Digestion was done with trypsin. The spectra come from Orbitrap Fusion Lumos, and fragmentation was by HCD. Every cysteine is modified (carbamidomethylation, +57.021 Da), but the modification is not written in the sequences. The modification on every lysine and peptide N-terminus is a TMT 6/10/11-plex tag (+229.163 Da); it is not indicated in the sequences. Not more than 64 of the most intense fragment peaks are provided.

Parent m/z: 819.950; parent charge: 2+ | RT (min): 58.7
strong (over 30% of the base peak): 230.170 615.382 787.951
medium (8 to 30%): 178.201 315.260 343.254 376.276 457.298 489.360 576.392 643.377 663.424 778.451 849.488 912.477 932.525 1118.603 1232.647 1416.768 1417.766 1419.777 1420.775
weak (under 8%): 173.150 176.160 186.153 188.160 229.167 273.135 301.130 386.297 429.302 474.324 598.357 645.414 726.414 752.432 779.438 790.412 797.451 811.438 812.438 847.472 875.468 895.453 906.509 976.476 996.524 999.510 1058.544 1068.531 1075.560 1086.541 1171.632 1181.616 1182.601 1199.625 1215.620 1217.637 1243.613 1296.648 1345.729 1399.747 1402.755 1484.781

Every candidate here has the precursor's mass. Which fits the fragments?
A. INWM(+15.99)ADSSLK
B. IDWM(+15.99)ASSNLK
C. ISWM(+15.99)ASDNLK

A, which is INWM(+15.99)ADSSLK.

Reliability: 99%
Assignments: y_1+ at 376.276 | y_2+ at 489.360 | y_3+ at 576.392 | y_4+ at 663.424 | y_5+ at 778.451 | y_6+ at 849.488 | y_7+ at 996.524 | y_8+ at 1182.601 | y_9+ at 1296.648 | b_1+ at 343.254 | b_2+ at 457.298 | b_3+ at 643.377 | b_4+ at 790.412 | b_6+ at 976.476 | y_4-H2O+ at 645.414 | y_7-CH4SO+ at 932.525 | y_8-CH4SO+ at 1118.603 | y_9-CH4SO+ at 1232.647 | b_4-CH4SO+ at 726.414 | b_5-CH4SO+ at 797.451 | b_6-CH4SO+ at 912.477 | b_7-CH4SO+ at 999.510 | b_8-CH4SO+ at 1086.541 | b_9-CH4SO+ at 1199.625 | a_1+ at 315.260 | a_2+ at 429.302 | a_3+ at 615.382 | precursor-CH4SO++ at 787.951 | precursor-NH3++ at 811.438 | cleaved tag at 230.170